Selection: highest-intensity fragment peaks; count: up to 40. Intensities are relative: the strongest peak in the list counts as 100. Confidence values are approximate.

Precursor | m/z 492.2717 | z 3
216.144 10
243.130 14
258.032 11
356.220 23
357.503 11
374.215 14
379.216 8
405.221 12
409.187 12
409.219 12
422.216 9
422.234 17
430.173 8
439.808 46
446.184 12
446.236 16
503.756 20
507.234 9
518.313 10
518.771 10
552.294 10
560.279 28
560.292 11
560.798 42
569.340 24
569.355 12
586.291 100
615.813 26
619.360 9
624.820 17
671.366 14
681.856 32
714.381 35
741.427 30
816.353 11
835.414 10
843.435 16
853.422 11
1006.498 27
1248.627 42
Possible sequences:
1. IIELYEKPDQAR [confident]
Precursor error: +7.1 ppm | Intensity explained: 43% | Backbone bonds with an ion: 7 of 11 | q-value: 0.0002 | From protein: Na/Pi-cotransporter family protein (BruAb1_1476, Q57C30) | Position in protein: 362-373 | Taxon: Brucella abortus | Neutral mass: 1473.793 Da
Assigned peaks: 374.215 y3; 586.291 y5; 714.381 y6; 843.435 y7; 422.216 y7(2+); 1006.498 y8; 503.756 y8(2+); 560.292 y9(2+); 1248.627 y10; 624.820 y10(2+); 356.220 b3; 615.813 y10-18(2+)

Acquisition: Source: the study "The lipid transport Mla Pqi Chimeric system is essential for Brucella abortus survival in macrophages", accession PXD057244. Material from Brucella abortus was analysed. Sample details: material: cell lysate; extract: Strep-tag affinity pull-down of MpcA (MagStrep XT beads). Proteolytic enzyme: trypsin. These spectra were measured on timsTOF Pro.